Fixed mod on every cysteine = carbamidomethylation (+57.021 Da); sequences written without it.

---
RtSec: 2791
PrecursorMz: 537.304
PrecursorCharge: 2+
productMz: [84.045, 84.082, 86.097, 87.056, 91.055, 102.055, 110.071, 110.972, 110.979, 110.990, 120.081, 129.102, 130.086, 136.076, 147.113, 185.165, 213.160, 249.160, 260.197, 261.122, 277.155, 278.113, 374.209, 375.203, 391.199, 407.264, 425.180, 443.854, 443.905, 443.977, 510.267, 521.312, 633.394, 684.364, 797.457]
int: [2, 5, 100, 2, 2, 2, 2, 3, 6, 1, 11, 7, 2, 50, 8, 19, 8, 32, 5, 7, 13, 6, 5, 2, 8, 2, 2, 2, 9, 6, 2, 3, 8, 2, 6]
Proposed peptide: IYLYNFLK (95%)
Modifications: none | Chemical formula: C55H80N10O12 | Bonds covered: 5 of 7 | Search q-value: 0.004 | Source protein: TATA box-binding protein-associated factor RNA polymerase I subunit A (TAF1A, Q15573) | Residues: 277-284 | Species: Homo sapiens | Precursor neutral mass: 1072.593 Da | Peptide ends: one end was not made by the enzyme
Fragment ions: 86.097 immonium L/I | 136.076 immonium Y | 249.160 a2 | 277.155 b2 | 120.081 immonium F | 147.113 y1 | 391.199 int LYN | 129.102 y1-H2O | 797.457 y6 | 278.113 int YN | 84.082 immonium K-NH3 | 260.197 y2 | 521.312 y4 | 425.180 int YNF | 407.264 y3 | 87.056 immonium N | 130.086 y1-NH3 | 375.203 int NFL

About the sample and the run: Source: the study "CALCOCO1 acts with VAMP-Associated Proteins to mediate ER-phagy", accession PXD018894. Organism(s): Homo sapiens. Proteins were cut into peptides with trypsin. Fragment spectra were generated by HCD and measured on Q Exactive.